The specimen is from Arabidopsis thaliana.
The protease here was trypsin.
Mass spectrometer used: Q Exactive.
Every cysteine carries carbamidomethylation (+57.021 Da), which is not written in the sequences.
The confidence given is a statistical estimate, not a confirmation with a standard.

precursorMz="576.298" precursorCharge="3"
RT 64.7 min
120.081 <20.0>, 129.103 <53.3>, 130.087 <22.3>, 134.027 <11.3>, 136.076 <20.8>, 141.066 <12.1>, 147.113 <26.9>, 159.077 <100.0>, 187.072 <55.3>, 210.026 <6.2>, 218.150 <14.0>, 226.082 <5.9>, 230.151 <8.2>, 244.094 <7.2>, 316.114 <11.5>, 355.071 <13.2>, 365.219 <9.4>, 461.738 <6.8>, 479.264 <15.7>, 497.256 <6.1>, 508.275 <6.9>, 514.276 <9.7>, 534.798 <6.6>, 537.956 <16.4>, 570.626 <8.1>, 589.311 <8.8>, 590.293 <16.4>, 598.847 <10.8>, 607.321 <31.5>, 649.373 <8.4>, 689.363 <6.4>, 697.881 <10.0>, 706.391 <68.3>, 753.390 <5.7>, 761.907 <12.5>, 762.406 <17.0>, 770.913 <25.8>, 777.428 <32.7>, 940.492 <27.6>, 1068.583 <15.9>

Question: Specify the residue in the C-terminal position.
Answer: Lysine, symbol K.

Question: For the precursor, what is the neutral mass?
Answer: Mass (neutral) 1725.872 Da, computed as (m/z − 1.00728) × 3.

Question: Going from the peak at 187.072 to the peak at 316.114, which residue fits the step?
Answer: The difference is 129.042, which corresponds to glutamate (E), residue mass 129.043.

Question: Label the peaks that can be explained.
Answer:
y1 +K 147.11
y2 +A 218.15
y3 +F 365.22
y4 +N 479.26
y5 +Q 607.32
y6 +V 706.39
y7 +A 777.43
y8 +Y 940.49
y9 +K 1068.58
y9^2+ 534.80
y10^2+ +K 598.85
y11^2+ +T 649.37
y13^2+ +EN 770.91
y13^3+ 514.28
y14^3+ +A 537.96
b2 +DA 187.07
b3 +E 316.11
y1-18 129.10
y1-17 130.09
y5-17 590.29
y6-17 689.36
y12-17^2+ 697.88
y13-18^2+ 761.91
y13-17^2+ 762.41
a2 159.08
precursor-17^3+ 570.63
internal EN-18 226.08
internal TK 230.15
internal EN 244.09
F immonium 120.08
Y immonium 136.08

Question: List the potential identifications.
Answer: DAENTKKYAVQNFAK (99%)